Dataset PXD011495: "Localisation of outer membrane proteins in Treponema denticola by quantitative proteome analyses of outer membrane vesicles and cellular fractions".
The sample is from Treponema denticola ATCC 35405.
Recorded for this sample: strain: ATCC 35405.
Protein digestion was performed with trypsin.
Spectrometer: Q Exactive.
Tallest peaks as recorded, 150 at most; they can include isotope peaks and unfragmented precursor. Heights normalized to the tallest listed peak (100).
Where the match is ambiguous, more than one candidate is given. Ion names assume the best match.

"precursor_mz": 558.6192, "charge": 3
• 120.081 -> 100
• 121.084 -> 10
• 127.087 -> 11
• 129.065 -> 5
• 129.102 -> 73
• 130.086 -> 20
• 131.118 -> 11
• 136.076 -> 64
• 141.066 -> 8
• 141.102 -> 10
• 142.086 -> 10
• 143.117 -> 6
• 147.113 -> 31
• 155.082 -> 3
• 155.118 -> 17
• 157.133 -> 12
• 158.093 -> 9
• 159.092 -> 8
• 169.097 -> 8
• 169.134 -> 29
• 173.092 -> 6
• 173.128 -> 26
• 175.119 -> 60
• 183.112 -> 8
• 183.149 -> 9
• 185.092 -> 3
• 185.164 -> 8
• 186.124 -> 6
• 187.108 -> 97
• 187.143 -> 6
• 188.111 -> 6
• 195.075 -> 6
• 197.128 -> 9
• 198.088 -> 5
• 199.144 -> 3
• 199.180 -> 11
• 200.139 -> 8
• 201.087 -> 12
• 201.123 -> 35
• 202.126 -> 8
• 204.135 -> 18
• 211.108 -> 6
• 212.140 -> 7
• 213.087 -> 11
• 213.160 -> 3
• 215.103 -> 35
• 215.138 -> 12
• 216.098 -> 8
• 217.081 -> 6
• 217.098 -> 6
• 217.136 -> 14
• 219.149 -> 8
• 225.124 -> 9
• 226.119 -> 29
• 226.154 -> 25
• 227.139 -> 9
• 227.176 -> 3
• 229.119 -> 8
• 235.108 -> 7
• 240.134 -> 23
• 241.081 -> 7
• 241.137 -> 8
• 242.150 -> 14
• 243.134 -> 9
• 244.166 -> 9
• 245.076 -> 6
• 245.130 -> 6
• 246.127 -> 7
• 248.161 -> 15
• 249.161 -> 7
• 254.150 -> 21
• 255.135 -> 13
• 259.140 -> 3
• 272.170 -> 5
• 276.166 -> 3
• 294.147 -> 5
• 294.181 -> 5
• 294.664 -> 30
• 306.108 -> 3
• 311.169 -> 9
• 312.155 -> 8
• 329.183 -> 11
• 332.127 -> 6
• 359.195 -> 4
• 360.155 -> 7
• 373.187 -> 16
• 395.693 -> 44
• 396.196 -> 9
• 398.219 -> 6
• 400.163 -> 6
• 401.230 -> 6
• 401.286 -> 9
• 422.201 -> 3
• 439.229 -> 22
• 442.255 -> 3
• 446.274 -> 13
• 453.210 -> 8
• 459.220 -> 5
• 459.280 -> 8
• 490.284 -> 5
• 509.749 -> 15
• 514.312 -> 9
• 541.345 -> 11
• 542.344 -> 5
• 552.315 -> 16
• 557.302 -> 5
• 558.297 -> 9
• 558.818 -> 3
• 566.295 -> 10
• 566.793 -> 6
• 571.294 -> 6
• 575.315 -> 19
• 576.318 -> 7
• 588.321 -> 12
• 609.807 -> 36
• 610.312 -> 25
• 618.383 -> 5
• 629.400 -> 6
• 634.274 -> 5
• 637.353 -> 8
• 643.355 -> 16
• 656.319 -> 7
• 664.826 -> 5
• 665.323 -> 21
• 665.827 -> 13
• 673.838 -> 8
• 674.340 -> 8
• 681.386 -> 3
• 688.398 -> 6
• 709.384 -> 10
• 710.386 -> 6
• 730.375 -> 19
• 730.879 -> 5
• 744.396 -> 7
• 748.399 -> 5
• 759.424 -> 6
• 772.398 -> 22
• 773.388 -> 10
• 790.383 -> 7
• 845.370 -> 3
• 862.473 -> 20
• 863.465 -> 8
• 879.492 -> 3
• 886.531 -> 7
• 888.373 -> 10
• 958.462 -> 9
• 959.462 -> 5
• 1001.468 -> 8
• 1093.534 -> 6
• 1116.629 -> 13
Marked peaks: y_1 = 175.119, y_4 = 459.280, y_5 = 588.321, y_5^2 = 294.664, y_7 = 790.383, y_7^2 = 395.693, y_8^2 = 453.210, y_9^2 = 509.749, y_10^2 = 566.295, y_11^2 = 609.807, y_12^2 = 673.838, y_13^2 = 730.375, b_2 = 215.103, y_1-17 = 158.093, y_4-17 = 442.255, y_5-17 = 571.294, y_8-17 = 888.373, y_9-17 = 1001.468, y_12-18^2 = 664.826, y_12-17^2 = 665.323, a_2 = 187.108, int. LQS-18 = 311.169, int. LQS = 329.183, a_2 13C = 188.111, y_7^2 13C = 396.196, y_10^2 13C = 566.793, y_11^2 13C = 610.312, y_12-17^2 13C = 665.827, y_12^2 13C = 674.340, y_13^2 13C = 730.879
Hits:
1. DVLQSLLDSDEGARR, 0.99
Mods: none
Theoretical neutral mass: 1672.8380 Da
Precursor error: -1.3 ppm
Cleavages seen: 10 of 14
Source protein: Aminopeptidase (TDE_2337, Q73K83)
Position in protein: 298-312
Organism: Treponema denticola
Neutral mass: 1672.836 Da
Order not shown by the fragments: D1-V2, S9-D10, G12-R14